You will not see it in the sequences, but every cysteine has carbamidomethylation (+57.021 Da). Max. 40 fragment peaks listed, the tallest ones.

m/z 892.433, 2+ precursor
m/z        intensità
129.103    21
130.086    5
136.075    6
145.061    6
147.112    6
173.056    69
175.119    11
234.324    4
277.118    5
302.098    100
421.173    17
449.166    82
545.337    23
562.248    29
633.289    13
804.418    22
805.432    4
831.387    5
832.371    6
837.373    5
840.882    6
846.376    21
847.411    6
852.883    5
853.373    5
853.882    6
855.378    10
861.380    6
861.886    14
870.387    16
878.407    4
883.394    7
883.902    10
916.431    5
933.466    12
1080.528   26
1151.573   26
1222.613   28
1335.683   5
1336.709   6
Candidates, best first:
* [Carbamyl]-EEFLAAFEGSDGNKVK	very high
PTMs: carbamylation on the N-terminus | Molecular formula: C78H118N20O28 | Monoisotopic mass: 1782.8424 Da | Share of listed intensity explained: 77% | Organism: Homo sapiens | Residues whose order the peaks leave open: G9-D11, G12-V15
Fragment matches: y1-18 (129.10), y1-17 (130.09), a1 (145.06), y1 (147.11), b1 (173.06), int. EF (277.12), b2 (302.10), a3 (421.17), b3 (449.17), y5 (545.34), b4 (562.25), b5 (633.29), y8 (804.42), precursor-17^2+ (883.90), y9-17 (916.43), y9 (933.47), y10 (1080.53), y11 (1151.57), y12 (1222.61), y13 (1335.68)

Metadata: Material from Homo sapiens was analysed. Dissociation method: HCD.